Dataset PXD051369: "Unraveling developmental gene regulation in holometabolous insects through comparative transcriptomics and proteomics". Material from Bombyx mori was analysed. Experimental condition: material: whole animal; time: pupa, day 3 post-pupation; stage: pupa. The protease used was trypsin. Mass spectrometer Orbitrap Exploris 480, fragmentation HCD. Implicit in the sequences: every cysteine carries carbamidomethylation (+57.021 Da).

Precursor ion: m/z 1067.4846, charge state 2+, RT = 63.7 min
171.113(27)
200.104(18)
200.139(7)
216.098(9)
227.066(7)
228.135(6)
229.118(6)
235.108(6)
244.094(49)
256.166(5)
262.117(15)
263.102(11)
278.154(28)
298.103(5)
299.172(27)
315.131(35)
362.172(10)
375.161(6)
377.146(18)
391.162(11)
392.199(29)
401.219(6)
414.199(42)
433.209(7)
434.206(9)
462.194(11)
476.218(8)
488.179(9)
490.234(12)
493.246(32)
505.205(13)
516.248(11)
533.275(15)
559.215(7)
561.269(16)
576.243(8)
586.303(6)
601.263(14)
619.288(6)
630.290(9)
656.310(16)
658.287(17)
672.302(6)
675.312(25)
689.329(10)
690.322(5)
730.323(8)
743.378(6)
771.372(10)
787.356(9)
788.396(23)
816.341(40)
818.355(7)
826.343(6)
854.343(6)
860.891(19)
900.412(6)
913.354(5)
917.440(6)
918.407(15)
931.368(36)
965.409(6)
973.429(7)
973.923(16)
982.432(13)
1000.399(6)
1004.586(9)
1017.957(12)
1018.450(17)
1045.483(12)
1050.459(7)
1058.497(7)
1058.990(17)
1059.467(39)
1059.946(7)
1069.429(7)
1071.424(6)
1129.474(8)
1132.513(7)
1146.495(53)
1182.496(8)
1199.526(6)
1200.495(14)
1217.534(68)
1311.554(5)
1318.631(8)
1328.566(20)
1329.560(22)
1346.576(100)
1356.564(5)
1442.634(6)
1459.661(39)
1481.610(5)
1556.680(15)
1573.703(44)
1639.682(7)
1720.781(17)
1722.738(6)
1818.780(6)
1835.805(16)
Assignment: VAQDFNIEASKDCYTNMK, 99%
Modified residues: only the fixed ones | Mass error: +1.9 ppm | Share of listed intensity explained: 78% | Backbone bonds with an ion: 16 of 17 | Neutral mass: 2132.955 Da | Residues the ladder does not order: M17-K18
Assignments: y11 at 1346.576; y10 at 1217.534; y9 at 1146.495; int. QD at 244.094; y13 at 1573.703; b4 at 414.199; y6 at 816.341; y12 at 1459.661; y8 at 1059.467; y7 at 931.368; int. AQD at 315.131; y4 at 493.246; y3 at 392.199; y2 at 278.154; b3 at 299.172; b2 at 171.113; b6 at 675.312; b7 at 788.396; y11-NH3 at 1329.560; y11-H2O at 1328.566; y14 2+ at 860.891; int. DFN at 377.146; int. AQ at 200.104; b6-NH3 at 658.287; y14 at 1720.781; y17 2+ 13C at 1018.450; y15 at 1835.805; b5 at 561.269; y16-NH3 2+ at 973.923; y5 at 656.310; a5 at 533.275; y13-NH3 at 1556.680; int. FN at 262.117; y15 2+ at 918.407; y16 2+ at 982.432; int. QDFN at 505.205; int. DFNI at 490.234; y17 2+ at 1017.957; int. DF at 263.102; int. QDF at 391.162; b7-NH3 at 771.372; int. TN at 216.098; y13 2+ at 787.356; y4-NH3 at 476.218; y9-NH3 at 1129.474; b12 at 1318.631; int. NI-CO at 200.139; y16-H2O 2+ at 973.429; int. DF-CO at 235.108; y15-NH3 at 1818.780; y12-NH3 at 1442.634; b8-NH3 at 900.412; int. NI at 228.135; b8 at 917.440; y10-H2O at 1199.526; y7-H2O at 913.354